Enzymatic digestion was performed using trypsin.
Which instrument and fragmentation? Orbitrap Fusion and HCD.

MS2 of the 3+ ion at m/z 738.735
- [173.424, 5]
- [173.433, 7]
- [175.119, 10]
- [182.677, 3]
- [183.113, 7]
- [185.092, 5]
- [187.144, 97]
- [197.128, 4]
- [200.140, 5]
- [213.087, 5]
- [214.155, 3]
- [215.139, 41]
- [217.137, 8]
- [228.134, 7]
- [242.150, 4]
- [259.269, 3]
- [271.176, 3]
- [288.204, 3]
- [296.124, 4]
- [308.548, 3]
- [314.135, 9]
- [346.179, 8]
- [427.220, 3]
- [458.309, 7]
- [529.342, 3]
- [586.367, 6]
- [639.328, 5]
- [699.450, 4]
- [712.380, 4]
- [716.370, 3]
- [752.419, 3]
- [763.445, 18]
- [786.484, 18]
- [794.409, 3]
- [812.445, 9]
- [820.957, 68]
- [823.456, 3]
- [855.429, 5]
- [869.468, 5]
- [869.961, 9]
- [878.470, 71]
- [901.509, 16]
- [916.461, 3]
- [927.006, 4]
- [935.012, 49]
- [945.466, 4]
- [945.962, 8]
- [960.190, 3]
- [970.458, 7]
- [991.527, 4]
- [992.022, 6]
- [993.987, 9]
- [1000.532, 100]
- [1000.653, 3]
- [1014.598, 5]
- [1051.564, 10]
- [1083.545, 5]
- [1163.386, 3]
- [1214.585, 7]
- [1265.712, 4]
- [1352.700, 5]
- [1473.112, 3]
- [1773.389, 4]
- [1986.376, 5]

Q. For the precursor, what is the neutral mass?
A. 2213.183 Da [(m/z − 1.00728) × 3].

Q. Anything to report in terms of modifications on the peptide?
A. Yes. Modification(s): deamidation on N5.

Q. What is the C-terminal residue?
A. R, arginine.

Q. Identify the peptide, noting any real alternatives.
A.
1) TIMLN[+0.9840]DRIQNLDSLQAVLR, probability 99%

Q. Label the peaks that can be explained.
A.
175.119 → y1
288.204 → y2
458.309 → y4
586.367 → y5
699.450 → y6
786.484 → y7
901.509 → y8
1014.598 → y9
763.445 → y13^2
820.957 → y14^2
878.470 → y15^2
935.012 → y16^2
1000.532 → y17^2
215.139 → b2
346.179 → b3
271.176 → y2-17
812.445 → y14-17^2
869.468 → y15-18^2
869.961 → y15-17^2
991.527 → y17-18^2
992.022 → y17-17^2
197.128 → b2-18
187.144 → a2
200.140 → internal-NL-28
214.155 → internal-IQ-28
228.134 → internal-NL
242.150 → internal-IQ

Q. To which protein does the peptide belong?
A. Sucrose synthase (SBSS2, Q6SJP5, Beta vulgaris), residues 188 to 206.

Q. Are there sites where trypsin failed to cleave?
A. Missed sites: 1, after R7.

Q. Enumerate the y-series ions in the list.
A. y1, y2, y4, y5, y6, y7, y8, y9, y13, y14, y15, y16 and y17.